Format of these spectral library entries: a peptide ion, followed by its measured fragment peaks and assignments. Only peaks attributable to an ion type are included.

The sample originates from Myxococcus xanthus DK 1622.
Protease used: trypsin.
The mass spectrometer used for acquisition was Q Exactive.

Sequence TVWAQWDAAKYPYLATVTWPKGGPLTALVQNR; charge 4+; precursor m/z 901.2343
261.123 29 (internal YP)
284.160 9 (internal TVT-H2O)
302.170 10 (internal TVT)
374.208 11 (internal PYL)
386.184 29 (internal WAQ)
387.201 28 (b3)
417.220 24 (y3)
430.243 40 (a4)
458.241 28 (b4)
516.290 48 (y4)
586.296 9 (b5)
627.375 9 (y12++)
629.375 41 (y5)
675.898 94 (y13++)
700.405 29 (y6)
768.936 30 (y14++)
801.458 25 (y7)
819.458 45 (y15++)
868.994 14 (y16++)
919.517 38 (y17++)
955.037 39 (y18++)
1006.199 10 (y27+++)
1006.540 22 (y27+++ M+1)
1011.580 37 (y9)
1033.526 9 (b18++)
1072.574 27 (y29+++)
1125.642 43 (y11)
1134.595 49 (y30+++)
1141.631 70 (y21++)
1223.166 24 (y22++)
1287.213 10 (y23++)
1302.636 10 (b11-H2O)
1320.641 31 (b11)
1350.784 100 (y13)
Probability correct: 99%

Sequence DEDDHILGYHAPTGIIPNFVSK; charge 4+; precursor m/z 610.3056
171.113 8 (internal LG)
199.108 5 (internal PT)
212.103 23 (internal PN)
234.145 12 (y2)
238.119 12 (internal PTG-H2O)
256.129 14 (internal PTG)
333.215 7 (y3)
346.192 31 (y6++)
359.172 34 (internal PNF)
369.213 7 (internal PTGI)
458.240 10 (internal PNFV)
480.281 9 (y4)
545.272 5 (internal PNFVS)
594.324 12 (y5)
598.254 20 (b10++)
612.188 8 (b5)
633.773 25 (b11++)
691.377 100 (y6)
725.268 9 (b6)
732.820 5 (b13++)
752.330 16 (b14-H2O++)
761.333 40 (b14++)
817.874 20 (b15++)
1058.437 12 (b9)
1195.504 10 (b10)
1266.542 22 (b11)
Probability correct: 99%

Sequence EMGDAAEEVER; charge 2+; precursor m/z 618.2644
102.056 14 (a1)
104.053 6 (imm. M)
112.087 10 (imm. R-NH3)
115.087 7 (internal AA-CO)
143.081 12 (internal AA)
158.092 16 (y1-NH3)
175.119 100 (y1)
187.071 6 (internal DA)
233.096 63 (a2)
243.080 39 (b2-H2O)
244.092 7 (internal GDA)
304.161 6 (y2)
403.229 14 (y3)
415.128 51 (b4-H2O)
486.164 13 (b5-H2O)
532.273 38 (y4)
643.310 10 (y5-H2O)
661.317 62 (y5)
732.352 67 (y6)
803.391 46 (y7)
918.416 11 (y8)
975.440 70 (y9)
Probability correct: 99%

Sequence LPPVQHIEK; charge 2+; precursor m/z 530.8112
84.045 10 (imm. E-H2O)
84.081 49 (imm. K-NH3)
86.097 100 (imm. L/I)
101.072 11 (imm. Q)
102.055 11 (imm. E)
110.072 26 (imm. H)
129.102 96 (y1-H2O)
130.086 22 (y1-NH3)
147.113 38 (y1)
169.133 9 (internal PV-CO)
183.149 75 (a2)
197.128 13 (internal PV)
211.144 35 (b2)
258.145 12 (y2-H2O)
276.155 7 (y2)
325.187 11 (internal PVQ)
425.742 23 (y7++)
462.244 20 (internal PVQH)
474.269 66 (y8++)
526.298 11 (y4)
559.298 9 (internal PPVQH)
575.330 20 (internal PVQHI)
654.355 10 (y5)
672.380 8 (b6)
704.377 12 (internal PVQHIE)
850.478 81 (y7)
Probability correct: 99%

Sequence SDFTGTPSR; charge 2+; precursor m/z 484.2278
70.066 15 (imm. P)
74.061 3 (imm. T)
120.081 100 (imm. F)
131.082 5 (internal TG-CO)
159.077 4 (internal TG)
175.071 13 (a2)
175.119 14 (y1)
203.066 18 (b2)
221.129 12 (internal FT-CO)
231.112 2 (internal FT-H2O)
249.124 8 (internal FT)
342.178 7 (y3-NH3)
350.135 5 (b3)
359.204 14 (y3)
374.193 4 (y7-H2O++)
460.252 6 (y4)
499.263 7 (y5-H2O)
517.273 39 (y5)
600.312 5 (y6-H2O)
618.321 35 (y6)
747.380 3 (y7-H2O)
765.389 11 (y7)
Probability correct: 99%

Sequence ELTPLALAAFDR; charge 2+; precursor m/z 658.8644
102.056 15 (a1)
120.081 40 (imm. F)
157.134 16 (internal LA-CO)
171.113 10 (internal TP-CO)
175.119 43 (y1)
181.097 6 (internal TP-H2O)
183.149 49 (internal PL-CO)
185.129 13 (internal LA)
199.108 8 (internal TP)
211.144 34 (internal PL)
215.139 72 (a2)
225.123 19 (b2-H2O)
243.134 49 (b2)
282.181 35 (internal PLA)
294.181 7 (internal LTP-H2O)
312.191 6 (internal LTP)
326.171 25 (b3-H2O)
344.181 7 (b3)
437.212 7 (y3)
487.277 31 (y9++)
508.251 19 (y4)
528.796 8 (y10-H2O++)
579.288 42 (y5)
692.374 46 (y6)
763.410 74 (y7)
876.493 22 (y8)
973.546 100 (y9)
1074.595 18 (y10)
Probability correct: 99%